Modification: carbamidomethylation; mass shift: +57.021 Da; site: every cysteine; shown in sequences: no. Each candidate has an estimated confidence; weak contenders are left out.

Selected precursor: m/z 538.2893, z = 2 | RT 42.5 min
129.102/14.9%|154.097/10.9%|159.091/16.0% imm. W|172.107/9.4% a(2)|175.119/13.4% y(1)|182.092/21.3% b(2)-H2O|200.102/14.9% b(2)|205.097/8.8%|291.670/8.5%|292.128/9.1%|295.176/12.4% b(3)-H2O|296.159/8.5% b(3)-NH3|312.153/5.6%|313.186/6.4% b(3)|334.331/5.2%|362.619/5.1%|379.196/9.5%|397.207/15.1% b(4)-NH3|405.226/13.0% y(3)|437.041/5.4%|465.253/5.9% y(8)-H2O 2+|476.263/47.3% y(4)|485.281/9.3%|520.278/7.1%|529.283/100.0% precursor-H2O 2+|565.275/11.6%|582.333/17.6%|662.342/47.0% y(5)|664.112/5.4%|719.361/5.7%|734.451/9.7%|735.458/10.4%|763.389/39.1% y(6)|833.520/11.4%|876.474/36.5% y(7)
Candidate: QALTWAMVR, 0.99
Modifications: none
Error: -0.4 ppm
Share of listed intensity explained: 70%
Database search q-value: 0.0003
Source protein: Alpha/beta hydrolase fold protein (bphD, I7FBN9)
Location: 143-151
Organism: Mycolicibacterium smegmatis
Observed mass: 1074.564 Da
Order taken from the database: Q1-A2, M7-V8

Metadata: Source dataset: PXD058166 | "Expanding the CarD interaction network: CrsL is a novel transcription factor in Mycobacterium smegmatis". The sample was sourced from Mycolicibacterium smegmatis. Conditions of this sample: material: cells; genotype: wild type (untagged); time: stationary phase (24 h); medium: Middlebrook 7H9 with 0.2% glycerol and 0.05% Tween 80; extract: anti-FLAG immunoprecipitation eluate. Protein digestion was performed with trypsin. Acquisition: HCD on Orbitrap Fusion Lumos.